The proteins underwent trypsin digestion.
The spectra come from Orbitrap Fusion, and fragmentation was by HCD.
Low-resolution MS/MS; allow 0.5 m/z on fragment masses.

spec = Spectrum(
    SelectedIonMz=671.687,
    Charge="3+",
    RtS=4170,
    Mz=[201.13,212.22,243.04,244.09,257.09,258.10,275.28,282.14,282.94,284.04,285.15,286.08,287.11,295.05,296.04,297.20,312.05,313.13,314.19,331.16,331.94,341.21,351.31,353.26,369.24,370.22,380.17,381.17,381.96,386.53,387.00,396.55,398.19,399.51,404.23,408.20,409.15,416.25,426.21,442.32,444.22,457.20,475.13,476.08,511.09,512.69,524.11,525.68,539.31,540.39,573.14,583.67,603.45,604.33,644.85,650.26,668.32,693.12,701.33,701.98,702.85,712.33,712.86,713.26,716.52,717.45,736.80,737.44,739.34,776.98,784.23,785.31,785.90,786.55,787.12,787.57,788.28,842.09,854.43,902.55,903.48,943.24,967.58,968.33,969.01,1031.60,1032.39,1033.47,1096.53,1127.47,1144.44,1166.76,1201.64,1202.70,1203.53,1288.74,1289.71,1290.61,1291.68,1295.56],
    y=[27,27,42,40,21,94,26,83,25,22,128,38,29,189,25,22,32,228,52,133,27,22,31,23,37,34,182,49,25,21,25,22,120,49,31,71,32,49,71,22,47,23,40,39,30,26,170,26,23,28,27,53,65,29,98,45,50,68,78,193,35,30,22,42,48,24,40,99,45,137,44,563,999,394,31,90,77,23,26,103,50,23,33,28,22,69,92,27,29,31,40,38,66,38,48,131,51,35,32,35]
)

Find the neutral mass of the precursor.
Neutral mass = 3 × (m/z − 1.00728) = 2012.039 Da.

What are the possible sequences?
- EGGSIPALSGLEDALKAEQK - 0.99

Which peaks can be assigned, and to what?
258.10: y2-NH3
275.28: y2
313.13: b4-H2O
331.16: b4
404.23: y3
444.22: b5
524.11: y15^3+
603.45: y5
604.33: y5 isotope
644.85: y12^2+
716.52: y6
717.45: y6 isotope
785.90: y15^2+
842.09: y16^2+
902.55: y8
903.48: y8 isotope
1031.60: y9
1201.64: y11
1202.70: y11 isotope
1288.74: y12
1289.71: y12 isotope

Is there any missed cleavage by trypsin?
1, on the C-terminal side of K16.

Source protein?
Signal recognition particle subunit SRP54, chloroplastic (FFC, P37107), residues 510 to 529; number of other genes with the same peptide: 1.

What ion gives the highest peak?
The ion y15^2+ gives the peak at m/z 785.90; it corresponds to the last 15 residues (PALSGLEDALKAEQK), charge 2+.

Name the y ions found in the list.
y2, y3, y5, y6, y8, y9, y11, y12, y15 and y16.